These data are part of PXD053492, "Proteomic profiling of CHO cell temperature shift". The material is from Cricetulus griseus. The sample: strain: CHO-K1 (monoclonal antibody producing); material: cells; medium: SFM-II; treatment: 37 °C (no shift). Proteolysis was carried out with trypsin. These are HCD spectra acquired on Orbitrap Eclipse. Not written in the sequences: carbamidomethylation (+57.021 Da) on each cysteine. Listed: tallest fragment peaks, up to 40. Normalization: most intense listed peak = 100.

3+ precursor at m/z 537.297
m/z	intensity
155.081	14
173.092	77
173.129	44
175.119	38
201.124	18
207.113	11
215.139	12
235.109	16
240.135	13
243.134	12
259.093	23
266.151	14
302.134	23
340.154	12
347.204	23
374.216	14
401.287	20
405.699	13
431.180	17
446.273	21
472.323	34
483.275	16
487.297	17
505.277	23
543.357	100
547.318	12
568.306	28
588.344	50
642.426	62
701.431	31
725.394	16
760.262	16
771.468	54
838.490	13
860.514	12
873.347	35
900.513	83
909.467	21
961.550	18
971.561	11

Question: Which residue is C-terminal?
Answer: Arginine (R).

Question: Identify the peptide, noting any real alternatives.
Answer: GPLREPCVLTLAQR [0.99]

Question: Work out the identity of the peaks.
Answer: b2 155.081; y1 175.119; y3 374.216; b7^2+ 405.699; y4 487.297; y5 588.344; y6 701.431; b8 909.467
Probably mixed in: TAEEVAALIR, charge 2, m/z 536.80; its peaks: b2 173.092; b3 302.134; y3 401.287; b4 431.180; y4 472.323; y5 543.357; y6 642.426; y7 771.468; y8 900.513